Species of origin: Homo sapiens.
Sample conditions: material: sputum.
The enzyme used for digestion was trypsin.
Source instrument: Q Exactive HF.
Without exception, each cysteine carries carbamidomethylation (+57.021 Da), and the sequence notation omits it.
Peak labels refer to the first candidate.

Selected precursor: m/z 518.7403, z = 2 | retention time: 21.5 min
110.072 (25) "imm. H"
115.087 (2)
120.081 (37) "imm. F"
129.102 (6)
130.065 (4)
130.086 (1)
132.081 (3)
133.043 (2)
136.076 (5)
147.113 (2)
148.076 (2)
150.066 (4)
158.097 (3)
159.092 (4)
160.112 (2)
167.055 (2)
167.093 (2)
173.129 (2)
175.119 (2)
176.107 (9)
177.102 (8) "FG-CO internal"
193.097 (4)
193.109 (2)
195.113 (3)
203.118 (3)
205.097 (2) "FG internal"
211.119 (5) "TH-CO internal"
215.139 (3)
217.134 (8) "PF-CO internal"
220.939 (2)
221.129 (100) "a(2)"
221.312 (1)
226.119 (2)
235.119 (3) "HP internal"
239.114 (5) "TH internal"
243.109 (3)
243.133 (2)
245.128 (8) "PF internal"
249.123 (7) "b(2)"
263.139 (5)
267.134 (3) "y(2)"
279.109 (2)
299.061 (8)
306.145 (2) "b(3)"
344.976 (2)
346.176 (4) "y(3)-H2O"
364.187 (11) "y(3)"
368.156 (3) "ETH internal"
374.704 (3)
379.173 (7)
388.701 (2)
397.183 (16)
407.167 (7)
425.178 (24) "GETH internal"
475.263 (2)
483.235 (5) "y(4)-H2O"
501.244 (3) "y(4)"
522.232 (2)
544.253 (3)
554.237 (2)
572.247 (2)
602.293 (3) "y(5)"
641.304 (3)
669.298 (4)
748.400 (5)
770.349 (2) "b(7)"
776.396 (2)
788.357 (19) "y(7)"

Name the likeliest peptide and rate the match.
1) TFGETHPFT [99%]

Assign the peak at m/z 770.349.
The signal at m/z 770.349 corresponds to b(7), namely the first 7 residues (TFGETHP), charge 1+.